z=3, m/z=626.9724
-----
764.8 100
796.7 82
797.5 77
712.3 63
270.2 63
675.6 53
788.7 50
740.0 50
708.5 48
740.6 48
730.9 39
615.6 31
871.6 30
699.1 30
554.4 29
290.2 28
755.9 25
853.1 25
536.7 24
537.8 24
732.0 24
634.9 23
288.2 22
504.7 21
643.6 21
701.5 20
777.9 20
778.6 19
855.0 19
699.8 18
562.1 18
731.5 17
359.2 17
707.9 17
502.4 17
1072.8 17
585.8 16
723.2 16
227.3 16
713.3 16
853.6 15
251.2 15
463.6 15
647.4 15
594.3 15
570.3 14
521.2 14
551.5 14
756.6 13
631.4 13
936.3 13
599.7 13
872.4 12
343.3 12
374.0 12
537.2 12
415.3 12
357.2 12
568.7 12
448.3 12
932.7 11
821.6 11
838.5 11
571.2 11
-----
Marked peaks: b3-18 (270.2) | b3 (288.2) | y3 (343.3) | y6 (554.4) | y12^2+ (675.6) | y7 (701.5) | y13^2+ (740.0) | y8 (788.7) | y14^2+ (796.7) | y15^2+ (853.1)
Candidates: {"SSLLEYNHM(ox)SFGGPPVK": "confident, 99%"}
Monoisotopic mass: 1877.8982 Da
Mass error: -1.5 ppm
Cleavages seen: 8 of 16
Order not shown by the fragments: Y6-M9, G12-P14, P15-K17

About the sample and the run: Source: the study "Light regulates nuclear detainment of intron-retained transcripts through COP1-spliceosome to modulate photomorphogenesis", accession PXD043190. This sample is of Arabidopsis thaliana origin. Conditions of this sample: genotype: DCS4 overexpression (Flag tag); treatment: immunoprecipitation bait DCS4 (Flag tag). Proteins were subjected to digestion with trypsin. Which instrument and fragmentation? Orbitrap Fusion and HCD. Low-resolution MS/MS; allow 0.5 m/z on fragment masses.